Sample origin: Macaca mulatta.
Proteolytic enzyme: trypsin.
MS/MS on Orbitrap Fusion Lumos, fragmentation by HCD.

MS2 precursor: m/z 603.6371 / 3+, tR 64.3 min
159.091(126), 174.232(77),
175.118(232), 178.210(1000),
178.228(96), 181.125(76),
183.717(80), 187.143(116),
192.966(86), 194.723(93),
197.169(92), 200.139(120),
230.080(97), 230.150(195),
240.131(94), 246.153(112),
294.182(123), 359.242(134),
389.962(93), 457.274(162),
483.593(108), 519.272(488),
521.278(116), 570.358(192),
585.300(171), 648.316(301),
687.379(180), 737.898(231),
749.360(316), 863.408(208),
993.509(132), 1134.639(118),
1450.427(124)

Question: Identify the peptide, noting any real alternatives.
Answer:
1. TKNLLFNDNTEC[Carbamidomethyl]LAR (prob. 0.99)

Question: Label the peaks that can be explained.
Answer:
- 175.118: y_1
- 230.150: b_2
- 246.153: y_2
- 359.242: y_3
- 457.274: b_4
- 519.272: y_4
- 570.358: b_5
- 648.316: y_5
- 749.360: y_6
- 863.408: y_7

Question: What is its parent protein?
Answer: Lactotransferrin (LTF, F7BYZ5), residues 694 to 708; the same sequence is also encoded elsewhere (other genes: 1).

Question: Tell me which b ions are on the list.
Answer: b2, b4 and b5.

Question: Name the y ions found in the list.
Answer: y1, y2, y3, y4, y5, y6 and y7.

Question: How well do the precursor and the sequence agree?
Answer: The error is +0.4 ppm, given a calculated m/z of 603.6368.